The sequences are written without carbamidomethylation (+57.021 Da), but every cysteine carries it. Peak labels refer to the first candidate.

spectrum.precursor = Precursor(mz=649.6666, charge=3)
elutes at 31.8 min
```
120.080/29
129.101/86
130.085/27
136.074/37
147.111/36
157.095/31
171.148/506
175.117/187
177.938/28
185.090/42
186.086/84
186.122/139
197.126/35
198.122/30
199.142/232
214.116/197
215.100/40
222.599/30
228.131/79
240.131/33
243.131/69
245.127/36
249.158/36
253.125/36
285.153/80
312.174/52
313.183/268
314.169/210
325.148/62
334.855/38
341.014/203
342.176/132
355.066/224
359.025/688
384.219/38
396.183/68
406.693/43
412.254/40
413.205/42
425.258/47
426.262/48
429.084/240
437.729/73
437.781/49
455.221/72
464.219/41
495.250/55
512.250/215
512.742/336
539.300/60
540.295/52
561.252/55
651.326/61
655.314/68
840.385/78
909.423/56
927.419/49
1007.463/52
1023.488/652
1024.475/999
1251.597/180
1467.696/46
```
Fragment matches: 175.117: y1 | 312.174: y2 | 425.258: y3 | 539.300: y4 | 840.385: y7 | 927.419: y8 | 464.219: y8(2+) | 1024.475: y9 | 512.742: y9(2+) | 1251.597: y12 | 199.142: b2 | 313.183: b3 | 412.254: b4 | 909.423: y8-18 | 1007.463: y9-17 | 171.148: a2 | 129.101: int(VG-28) | 157.095: int(VG) | 185.090: int(PS) | 186.086: int(AN) | 186.122: int(VN-28) | 197.126: int(VP) | 214.116: int(VN) | 228.131: int(NI) | 285.153: int(NVA) | 342.176: int(ANVG) | 384.219: int(VNVA)
Candidates, best first:
1. VVNVANVGAVPSGQ[+0.9840]DNIHR, 55%
2. VVNVANVGAVPSGQDN[+0.9840]IHR, 40%
Too few site-determining ions to place the modification firmly.
Protein match: AP-3 complex subunit beta-1 (AP3B1, O00203); Residues: 1026-1044; Neutral mass: 1945.978 Da

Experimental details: Derived from Homo sapiens. The proteins had been digested by trypsin. Tandem mass spectra were obtained by HCD.